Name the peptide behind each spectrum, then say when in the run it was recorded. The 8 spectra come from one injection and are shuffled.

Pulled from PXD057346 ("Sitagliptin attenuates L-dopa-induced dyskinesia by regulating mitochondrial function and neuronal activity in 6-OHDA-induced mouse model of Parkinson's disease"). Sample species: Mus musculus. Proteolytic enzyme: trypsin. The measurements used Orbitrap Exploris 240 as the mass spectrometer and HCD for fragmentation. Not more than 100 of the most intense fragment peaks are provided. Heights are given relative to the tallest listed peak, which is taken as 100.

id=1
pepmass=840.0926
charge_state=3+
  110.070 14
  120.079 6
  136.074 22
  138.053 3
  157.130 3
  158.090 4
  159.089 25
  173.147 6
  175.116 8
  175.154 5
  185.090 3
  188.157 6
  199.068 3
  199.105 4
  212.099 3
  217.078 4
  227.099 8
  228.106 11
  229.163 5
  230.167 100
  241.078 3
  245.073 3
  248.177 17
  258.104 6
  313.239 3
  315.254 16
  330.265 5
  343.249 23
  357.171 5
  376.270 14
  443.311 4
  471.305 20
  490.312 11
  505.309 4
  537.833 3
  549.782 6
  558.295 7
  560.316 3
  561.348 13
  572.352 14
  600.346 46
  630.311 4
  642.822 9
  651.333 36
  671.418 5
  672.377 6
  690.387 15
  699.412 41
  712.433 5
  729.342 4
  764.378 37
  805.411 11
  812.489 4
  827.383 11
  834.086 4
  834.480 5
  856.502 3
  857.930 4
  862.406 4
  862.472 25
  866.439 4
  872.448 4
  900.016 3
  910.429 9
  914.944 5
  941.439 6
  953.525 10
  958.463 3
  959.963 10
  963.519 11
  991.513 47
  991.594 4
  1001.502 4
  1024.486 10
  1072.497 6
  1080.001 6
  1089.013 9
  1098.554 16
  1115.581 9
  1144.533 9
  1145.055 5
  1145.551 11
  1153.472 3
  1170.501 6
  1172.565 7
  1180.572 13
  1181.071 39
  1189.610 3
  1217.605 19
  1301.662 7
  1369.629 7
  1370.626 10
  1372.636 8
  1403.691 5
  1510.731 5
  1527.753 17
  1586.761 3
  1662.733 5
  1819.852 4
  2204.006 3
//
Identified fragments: 376.270 y1, 490.312 y2, 561.348 y3, 690.387 y4, 805.411 y5, 1115.581 y8, 558.295 y8 2+, 1301.662 y9, 651.333 y9 2+, 1527.753 y11, 764.378 y11 2+, 1819.852 y13, 910.429 y13 2+, 959.963 y14 2+, 1024.486 y15 2+, 343.249 b1, 471.305 b2, 600.346 b3, 699.412 b4, 862.472 b5, 991.513 b6, 1217.605 b8, 1403.691 b9, 914.944 b13 2+, 672.377 y4-H2O, 1001.502 y7-NH3, 1098.554 y8-NH3, 549.782 y8-NH3 2+, 642.822 y9-NH3 2+, 1510.731 y11-NH3, 1080.001 y16-NH3 2+, 315.254 a1, 443.311 a2, 572.352 a3, 671.418 a4, 834.480 a5, 963.519 a6, 1189.610 a8, 834.086 precursor-H2O 3+, 199.105 internal-EP-CO, 217.078 internal-DE-CO, 227.099 internal-EP, 245.073 internal-DE, 258.104 internal-QE, 357.171 internal-QEV, 136.074 Y immonium, 159.089 W immonium, 230.167 cleaved tag
Leading candidate: [+229.1629]-LQEVYEPEWPGRDEANK[+229.1629]
Est. probability: 99%
Recorded at 66.0 min

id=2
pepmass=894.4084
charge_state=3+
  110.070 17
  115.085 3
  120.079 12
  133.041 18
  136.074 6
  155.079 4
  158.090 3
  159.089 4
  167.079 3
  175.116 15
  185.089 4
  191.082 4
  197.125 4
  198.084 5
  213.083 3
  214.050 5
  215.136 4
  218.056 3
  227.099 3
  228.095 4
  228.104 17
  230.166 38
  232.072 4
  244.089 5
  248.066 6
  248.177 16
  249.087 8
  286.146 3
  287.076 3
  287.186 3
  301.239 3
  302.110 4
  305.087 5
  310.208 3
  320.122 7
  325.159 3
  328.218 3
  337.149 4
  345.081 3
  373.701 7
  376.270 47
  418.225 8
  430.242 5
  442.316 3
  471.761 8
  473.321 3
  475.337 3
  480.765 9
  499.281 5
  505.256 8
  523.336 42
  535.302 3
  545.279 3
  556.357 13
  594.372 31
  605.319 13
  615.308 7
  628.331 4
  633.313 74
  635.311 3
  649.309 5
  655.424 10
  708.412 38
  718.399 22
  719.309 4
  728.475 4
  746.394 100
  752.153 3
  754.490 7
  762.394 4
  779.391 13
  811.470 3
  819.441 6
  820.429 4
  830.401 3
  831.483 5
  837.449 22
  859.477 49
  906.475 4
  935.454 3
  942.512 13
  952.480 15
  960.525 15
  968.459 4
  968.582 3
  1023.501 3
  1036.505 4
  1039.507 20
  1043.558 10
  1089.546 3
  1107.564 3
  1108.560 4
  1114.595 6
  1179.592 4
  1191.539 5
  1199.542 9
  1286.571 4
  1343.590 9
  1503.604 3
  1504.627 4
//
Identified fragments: 376.270 y1, 523.336 y2, 594.372 y3, 708.412 y4, 837.449 y5, 952.480 y6, 1039.507 y7, 1199.542 y8, 1286.571 y9, 1343.590 y10, 1503.604 y11, 287.186 b1, 418.225 b2, 505.256 b3, 633.313 b4, 746.394 b5, 859.477 b6, 960.525 b7, 1107.564 b8, 819.441 y5-H2O, 820.429 y5-NH3, 935.454 y6-NH3, 615.308 b4-H2O, 942.512 b7-H2O, 1043.558 b8-CH4SO, 1089.546 b8-H2O, 1114.595 b9-CH4SO, 605.319 a4, 718.399 a5, 831.483 a6, 197.125 internal-IT-H2O, 215.136 internal-IT, 218.056 internal-C[+57.0215]G, 232.072 internal-AC[+57.0215], 244.089 internal-EN, 248.066 internal-SC[+57.0215], 249.087 internal-TM[+15.9949], 287.076 internal-C[+57.0215]GS-H2O, 302.110 internal-TM[+15.9949]A-H2O, 305.087 internal-C[+57.0215]GS, 310.208 internal-LIT-H2O, 320.122 internal-TM[+15.9949]A, 328.218 internal-LIT, 120.079 F immonium, 133.041 C(cam) immonium, 230.166 cleaved tag
Leading candidate: [+229.1629]-GMSQLITM[+15.9949]AC[+57.0215]GSC[+57.0215]SN[+0.9840]ENAFK[+229.1629]
Est. probability: 99%
Recorded at 79.0 min

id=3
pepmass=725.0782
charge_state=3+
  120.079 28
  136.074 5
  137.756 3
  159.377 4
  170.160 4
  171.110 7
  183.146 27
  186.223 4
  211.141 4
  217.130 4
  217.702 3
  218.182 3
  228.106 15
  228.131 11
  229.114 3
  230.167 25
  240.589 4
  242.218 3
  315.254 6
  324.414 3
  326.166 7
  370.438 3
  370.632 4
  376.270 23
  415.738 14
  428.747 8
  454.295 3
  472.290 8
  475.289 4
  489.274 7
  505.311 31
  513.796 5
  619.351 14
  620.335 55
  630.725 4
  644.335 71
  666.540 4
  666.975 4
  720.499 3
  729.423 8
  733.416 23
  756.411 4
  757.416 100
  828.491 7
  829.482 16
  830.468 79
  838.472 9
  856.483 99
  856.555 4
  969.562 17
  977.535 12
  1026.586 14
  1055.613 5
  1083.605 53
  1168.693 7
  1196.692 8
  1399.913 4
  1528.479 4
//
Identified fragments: 376.270 y1, 505.311 y2, 620.335 y3, 733.416 y4, 830.468 y5, 415.738 y5 2+, 977.535 y6, 489.274 y6 2+, 472.290 b2, 644.335 b4, 757.416 b5, 856.483 b6, 969.562 b7, 1026.586 b8, 1083.605 b9, 1196.692 b10, 838.472 b6-H2O, 315.254 a1, 729.423 a5, 828.491 a6, 1055.613 a9, 1168.693 a10, 171.110 internal-LG, 183.146 internal-PI-CO, 211.141 internal-PI, 228.131 internal-LGG, 229.114 internal-DL, 326.166 internal-PIN[+0.9840], 120.079 F immonium, 230.167 cleaved tag
Leading candidate: [+229.1629]-IEGDLVLGGLFPIN[+0.9840]EK[+229.1629]
Est. probability: 95%
Recorded at 116.0 min

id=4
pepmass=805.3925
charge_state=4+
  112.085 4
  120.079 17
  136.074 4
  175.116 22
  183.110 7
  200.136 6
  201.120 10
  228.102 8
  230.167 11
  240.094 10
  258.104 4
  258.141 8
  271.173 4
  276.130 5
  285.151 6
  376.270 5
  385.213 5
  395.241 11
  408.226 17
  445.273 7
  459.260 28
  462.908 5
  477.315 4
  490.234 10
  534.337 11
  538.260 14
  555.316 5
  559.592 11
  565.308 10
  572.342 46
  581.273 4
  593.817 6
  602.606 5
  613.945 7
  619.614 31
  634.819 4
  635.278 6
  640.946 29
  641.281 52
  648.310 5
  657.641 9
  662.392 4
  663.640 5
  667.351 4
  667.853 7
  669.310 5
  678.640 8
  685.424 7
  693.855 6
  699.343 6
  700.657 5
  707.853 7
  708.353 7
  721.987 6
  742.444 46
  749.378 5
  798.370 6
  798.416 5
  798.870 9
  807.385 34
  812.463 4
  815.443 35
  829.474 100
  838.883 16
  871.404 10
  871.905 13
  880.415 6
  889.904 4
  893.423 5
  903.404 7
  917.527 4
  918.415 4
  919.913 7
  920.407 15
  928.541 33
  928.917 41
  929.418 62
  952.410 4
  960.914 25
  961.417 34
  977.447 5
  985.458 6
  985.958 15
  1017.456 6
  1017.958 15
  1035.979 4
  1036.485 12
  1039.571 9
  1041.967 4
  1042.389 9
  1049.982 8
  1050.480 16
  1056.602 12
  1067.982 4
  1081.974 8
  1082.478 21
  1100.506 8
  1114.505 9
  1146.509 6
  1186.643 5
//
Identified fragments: 175.116 y1, 459.260 y4, 572.342 y5, 685.424 y6, 742.444 y7, 829.474 y8, 928.541 y9, 1056.602 y10, 815.443 b5, 408.226 b5 2+, 707.853 b10 2+, 838.883 b12 2+, 559.592 b12 3+, 903.404 b13 2+, 602.606 b13 3+, 960.914 b14 2+, 640.946 b14 3+, 1017.456 b15 2+, 678.640 b15 3+, 1081.974 b16 2+, 271.173 y2-NH3, 385.213 y3-NH3, 555.316 y5-NH3, 1039.571 y10-NH3, 798.416 b5-NH3, 634.819 b9-NH3 2+, 699.343 b10-NH3 2+, 952.410 b14-NH3 2+, 183.110 internal-VT-H2O, 201.120 internal-VT, 240.094 internal-EQ-H2O, 258.104 internal-EQ, 258.141 internal-SGI, 285.151 internal-IGN, 112.085 R-NH3 immonium, 230.167 cleaved tag, 641.281 b14 3+ isotope, 708.353 b10 2+ isotope, 961.417 b14 2+ isotope, 1017.958 b15 2+ isotope
Leading candidate: [+229.1629]-RVTNDARENEM[+15.9949]DEN[+0.9840]LEQVSGIIGNLR
Est. probability: 99%
Recorded at 70.9 min

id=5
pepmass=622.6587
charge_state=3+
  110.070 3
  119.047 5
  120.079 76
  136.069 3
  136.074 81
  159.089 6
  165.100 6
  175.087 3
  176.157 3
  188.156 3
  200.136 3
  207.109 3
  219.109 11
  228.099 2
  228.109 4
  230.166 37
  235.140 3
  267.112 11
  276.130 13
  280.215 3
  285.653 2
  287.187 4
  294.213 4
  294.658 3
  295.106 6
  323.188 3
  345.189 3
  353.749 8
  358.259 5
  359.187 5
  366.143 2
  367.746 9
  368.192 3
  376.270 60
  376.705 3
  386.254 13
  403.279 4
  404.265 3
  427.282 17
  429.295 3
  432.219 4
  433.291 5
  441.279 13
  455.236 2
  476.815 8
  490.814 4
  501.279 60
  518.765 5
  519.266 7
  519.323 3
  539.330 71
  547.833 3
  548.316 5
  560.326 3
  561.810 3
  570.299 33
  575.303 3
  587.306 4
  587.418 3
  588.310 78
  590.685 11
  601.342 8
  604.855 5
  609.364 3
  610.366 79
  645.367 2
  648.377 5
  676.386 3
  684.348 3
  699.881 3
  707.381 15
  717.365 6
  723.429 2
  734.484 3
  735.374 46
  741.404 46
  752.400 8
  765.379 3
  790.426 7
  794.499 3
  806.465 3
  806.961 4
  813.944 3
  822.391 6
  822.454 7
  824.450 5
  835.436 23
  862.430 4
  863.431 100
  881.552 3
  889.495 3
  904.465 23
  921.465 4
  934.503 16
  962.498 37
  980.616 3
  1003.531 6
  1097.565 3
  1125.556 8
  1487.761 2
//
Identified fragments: 376.270 y1, 539.330 y2, 610.366 y3, 741.404 y4, 904.465 y5, 1003.531 y6, 287.187 b1, 386.254 b2, 501.279 b3, 588.310 b4, 735.374 b5, 863.431 b6, 962.498 b7, 1125.556 b8, 570.299 b4-H2O, 717.365 b5-H2O, 358.259 a2, 707.381 a5, 835.436 a6, 934.503 a7, 1097.565 a8, 267.112 internal-YM-CO, 276.130 internal-FQ, 295.106 internal-YM, 366.143 internal-YMA, 120.079 F immonium, 136.074 Y immonium, 230.166 cleaved tag
Leading candidate: [+229.1629]-GVN[+0.9840]SFQVYMAYK[+229.1629]
Est. probability: 99%
Recorded at 84.3 min

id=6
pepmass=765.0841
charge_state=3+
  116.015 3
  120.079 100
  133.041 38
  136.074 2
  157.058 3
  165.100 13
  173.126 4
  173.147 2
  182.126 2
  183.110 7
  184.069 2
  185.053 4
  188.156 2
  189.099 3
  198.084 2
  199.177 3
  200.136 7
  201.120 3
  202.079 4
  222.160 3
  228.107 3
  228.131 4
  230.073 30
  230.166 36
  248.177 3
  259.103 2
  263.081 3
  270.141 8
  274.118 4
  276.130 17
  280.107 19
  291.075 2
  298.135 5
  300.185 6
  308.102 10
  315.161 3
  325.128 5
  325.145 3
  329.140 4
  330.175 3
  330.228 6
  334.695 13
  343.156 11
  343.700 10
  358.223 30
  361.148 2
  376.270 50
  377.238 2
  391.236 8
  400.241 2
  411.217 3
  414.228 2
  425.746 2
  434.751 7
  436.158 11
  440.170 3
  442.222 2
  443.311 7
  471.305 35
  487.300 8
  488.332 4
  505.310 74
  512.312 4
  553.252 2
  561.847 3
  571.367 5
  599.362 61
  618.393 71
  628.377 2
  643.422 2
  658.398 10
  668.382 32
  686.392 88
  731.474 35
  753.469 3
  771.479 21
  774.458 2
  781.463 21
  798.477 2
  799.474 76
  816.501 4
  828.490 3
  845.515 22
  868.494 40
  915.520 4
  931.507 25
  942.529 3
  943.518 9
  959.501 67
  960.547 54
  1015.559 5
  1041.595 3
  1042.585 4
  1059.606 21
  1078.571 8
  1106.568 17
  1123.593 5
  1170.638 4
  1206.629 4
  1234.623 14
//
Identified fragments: 376.270 y1, 505.310 y2, 618.393 y3, 731.474 y4, 845.515 y5, 960.547 y6, 1059.606 y7, 358.223 b1, 471.305 b2, 599.362 b3, 686.392 b4, 799.474 b5, 959.501 b6, 1106.568 b7, 1234.623 b8, 487.300 y2-H2O, 828.490 y5-NH3, 942.529 y6-H2O, 943.518 y6-NH3, 1041.595 y7-H2O, 1042.585 y7-NH3, 1170.638 y8-NH3, 668.382 b4-H2O, 781.463 b5-H2O, 330.228 a1, 443.311 a2, 571.367 a3, 658.398 a4, 771.479 a5, 931.507 a6, 1078.571 a7, 1206.629 a8, 173.126 internal-SL-CO, 183.110 internal-SL-H2O, 200.136 internal-QV-CO, 201.120 internal-SL, 202.079 internal-N[+0.9840]N-CO, 228.131 internal-QV, 230.073 internal-N[+0.9840]N, 274.118 internal-LC[+57.0215], 276.130 internal-FQ, 280.107 internal-C[+57.0215]F-CO, 308.102 internal-C[+57.0215]F, 329.140 internal-VN[+0.9840]N, 343.156 internal-QVN[+0.9840], 361.148 internal-SLC[+57.0215], 436.158 internal-C[+57.0215]FQ, 442.222 internal-VN[+0.9840]NL, 120.079 F immonium, 133.041 C(cam) immonium, 230.166 cleaved tag
Leading candidate: [+229.1629]-QIQSLC[+57.0215]FQVN[+0.9840]NLLEK[+229.1629]
Est. probability: 98%
Recorded at 96.9 min

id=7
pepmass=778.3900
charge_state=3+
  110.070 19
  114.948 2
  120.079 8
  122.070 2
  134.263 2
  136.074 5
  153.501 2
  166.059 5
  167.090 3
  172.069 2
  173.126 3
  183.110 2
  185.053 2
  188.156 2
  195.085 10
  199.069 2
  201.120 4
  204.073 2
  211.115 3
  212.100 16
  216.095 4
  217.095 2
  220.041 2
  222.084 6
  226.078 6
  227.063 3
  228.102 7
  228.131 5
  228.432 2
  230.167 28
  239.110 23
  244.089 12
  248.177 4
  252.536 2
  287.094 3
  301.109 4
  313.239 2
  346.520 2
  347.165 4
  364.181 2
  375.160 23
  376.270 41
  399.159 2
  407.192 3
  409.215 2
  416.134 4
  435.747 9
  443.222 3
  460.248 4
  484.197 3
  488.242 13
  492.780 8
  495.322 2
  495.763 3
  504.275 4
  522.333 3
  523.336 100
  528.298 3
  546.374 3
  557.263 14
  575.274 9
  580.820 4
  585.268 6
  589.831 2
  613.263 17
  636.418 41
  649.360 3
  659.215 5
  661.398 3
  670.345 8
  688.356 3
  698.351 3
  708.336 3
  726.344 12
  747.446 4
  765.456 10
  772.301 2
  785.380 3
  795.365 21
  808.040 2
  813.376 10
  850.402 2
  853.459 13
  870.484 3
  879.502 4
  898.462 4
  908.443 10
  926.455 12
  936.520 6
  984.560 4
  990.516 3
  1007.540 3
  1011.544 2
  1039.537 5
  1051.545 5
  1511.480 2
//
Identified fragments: 376.270 y1, 523.336 y2, 636.418 y3, 765.456 y4, 879.502 y5, 936.520 y6, 1051.545 y7, 239.110 b2, 613.263 b5, 726.344 b6, 813.376 b7, 407.192 b7 2+, 926.455 b8, 1039.537 b9, 747.446 y4-H2O, 460.248 y6-NH3 2+, 217.095 b4-NH3 2+, 708.336 b6-H2O, 795.365 b7-H2O, 908.443 b8-H2O, 211.115 a2, 585.268 a5, 698.351 a6, 785.380 a7, 898.462 a8, 1011.544 a9, 172.069 internal-GN, 173.126 internal-IS-CO, 183.110 internal-IS-H2O, 201.120 internal-IS, 212.100 internal-PN, 216.095 internal-NE-CO, 226.078 internal-NE-H2O, 228.131 internal-IN, 244.089 internal-NE, 287.094 internal-DGN, 301.109 internal-GNE, 364.181 internal-YIS, 375.160 internal-PNY, 416.134 internal-NEDG, 488.242 internal-PNYI, 575.274 internal-PNYIS, 688.356 internal-PNYISI, 110.070 H immonium, 120.079 F immonium, 136.074 Y immonium, 230.167 cleaved tag
Leading candidate: THPNYISIINEDGNEIFK[+229.1629]
Est. probability: 99%
Recorded at 75.3 min

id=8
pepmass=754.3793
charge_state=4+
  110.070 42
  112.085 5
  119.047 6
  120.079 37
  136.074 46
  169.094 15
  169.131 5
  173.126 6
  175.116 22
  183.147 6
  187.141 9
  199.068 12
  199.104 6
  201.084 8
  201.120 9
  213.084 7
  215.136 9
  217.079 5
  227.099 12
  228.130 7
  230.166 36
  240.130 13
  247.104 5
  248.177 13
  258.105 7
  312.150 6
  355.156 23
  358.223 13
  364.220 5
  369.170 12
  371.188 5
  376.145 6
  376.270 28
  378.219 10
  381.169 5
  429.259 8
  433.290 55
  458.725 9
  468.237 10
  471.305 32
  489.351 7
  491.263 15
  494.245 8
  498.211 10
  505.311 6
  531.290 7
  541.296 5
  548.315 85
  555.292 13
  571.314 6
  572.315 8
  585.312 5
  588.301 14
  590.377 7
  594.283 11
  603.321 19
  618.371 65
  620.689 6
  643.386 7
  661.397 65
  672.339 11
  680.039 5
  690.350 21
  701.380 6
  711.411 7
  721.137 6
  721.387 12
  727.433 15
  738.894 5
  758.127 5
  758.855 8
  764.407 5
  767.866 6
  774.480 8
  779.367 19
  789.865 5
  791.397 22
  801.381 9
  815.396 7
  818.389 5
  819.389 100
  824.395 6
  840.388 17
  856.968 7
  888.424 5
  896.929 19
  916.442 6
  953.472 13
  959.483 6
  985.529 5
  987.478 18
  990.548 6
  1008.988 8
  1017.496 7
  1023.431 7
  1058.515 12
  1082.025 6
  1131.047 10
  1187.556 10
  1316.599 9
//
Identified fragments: 376.270 y1, 433.290 y2, 548.315 y3, 661.397 y4, 774.480 y5, 990.548 y7, 429.259 b2, 603.321 b4, 690.350 b5, 819.389 b6, 916.442 b7, 987.478 b8, 1058.515 b9, 1187.556 b10, 1316.599 b11, 531.290 y3-NH3, 643.386 y4-H2O, 585.312 b4-H2O, 672.339 b5-H2O, 801.381 b6-H2O, 791.397 a6, 959.483 a8, 240.130 internal-PAA, 369.170 internal-EPAA, 498.211 internal-PAAEE, 136.074 Y immonium, 230.166 cleaved tag
Leading candidate: [+229.1629]-AQSSSEPAAEEYTLMSIDTIIN[+0.9840]GK[+229.1629]
Est. probability: 99%
Recorded at 106.1 min